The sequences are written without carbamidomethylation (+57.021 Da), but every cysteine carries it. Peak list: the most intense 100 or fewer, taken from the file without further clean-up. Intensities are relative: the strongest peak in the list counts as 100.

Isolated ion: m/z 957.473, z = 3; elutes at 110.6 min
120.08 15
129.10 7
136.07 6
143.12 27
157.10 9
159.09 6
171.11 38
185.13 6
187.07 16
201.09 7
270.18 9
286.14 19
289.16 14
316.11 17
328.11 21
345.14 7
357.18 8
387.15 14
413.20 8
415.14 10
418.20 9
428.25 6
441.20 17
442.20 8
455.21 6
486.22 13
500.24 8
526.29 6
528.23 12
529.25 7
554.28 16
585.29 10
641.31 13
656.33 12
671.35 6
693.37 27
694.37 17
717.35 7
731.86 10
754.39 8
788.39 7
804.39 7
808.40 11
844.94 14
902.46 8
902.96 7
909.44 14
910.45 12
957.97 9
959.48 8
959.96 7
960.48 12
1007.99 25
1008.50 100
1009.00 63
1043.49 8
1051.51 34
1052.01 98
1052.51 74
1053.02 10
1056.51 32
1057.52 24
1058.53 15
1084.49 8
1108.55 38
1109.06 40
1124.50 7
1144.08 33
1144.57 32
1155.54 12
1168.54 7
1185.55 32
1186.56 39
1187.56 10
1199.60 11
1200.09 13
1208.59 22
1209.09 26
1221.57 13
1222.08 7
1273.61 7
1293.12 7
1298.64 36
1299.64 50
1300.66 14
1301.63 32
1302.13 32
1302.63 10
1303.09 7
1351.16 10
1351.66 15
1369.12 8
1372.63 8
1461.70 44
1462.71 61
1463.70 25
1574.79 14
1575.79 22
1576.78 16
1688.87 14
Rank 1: AVVGEEALSPDDLLYLEFTDKFENR, probability 99%
Modified residues: none
Formula: C129H196N30O44
Theoretical neutral mass: 2869.4022 Da
Matched intensity: 45%
Bond coverage: 16 of 24
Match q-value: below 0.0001
Measured neutral mass: 2869.397 Da
Order not shown by the fragments: A1-V2, G4-E6, P10-L13, K21-F22, N24-R25
Fragment ions: 120.08 (immonium F), 136.07 (immonium Y), 143.12 (a2), 171.11 (b2), 270.18 (b3), 286.14 (internal VGE), 289.16 (y2), 316.11 (internal GEE), 328.11 (internal PDD), 387.15 (internal GEEA), 413.20 (internal LSPD), 415.14 (internal SPDD), 418.20 (y3), 441.20 (internal PDDL), 442.20 (internal PDDL+i), 554.28 (internal PDDLL), 585.29 (b6), 641.31 (y10-17(2+)), 656.33 (b7), 693.37 (y5), 694.37 (y5+i), 717.35 (internal PDDLLY), 808.40 (y6), 909.44 (y7), 910.45 (y7+i), 1007.99 (y16(2+)), 1051.51 (y17(2+)), 1056.51 (y8), 1057.52 (y8+i), 1168.54 (y9-17), 1185.55 (y9), 1186.56 (y9+i), 1187.56 (y9+2i), 1298.64 (y10), 1299.64 (y10+i), 1461.70 (y11), 1462.71 (y11+i), 1463.70 (y11+2i), 1574.79 (y12), 1575.79 (y12+i), 1576.78 (y12+2i)

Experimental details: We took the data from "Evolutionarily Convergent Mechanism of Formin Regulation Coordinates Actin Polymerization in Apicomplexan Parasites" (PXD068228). Source species: Toxoplasma gondii ME49. Recorded for this sample: strain: ME49; extract: in-gel tryptic digest. The proteins underwent trypsin digestion. Spectra from Orbitrap Eclipse.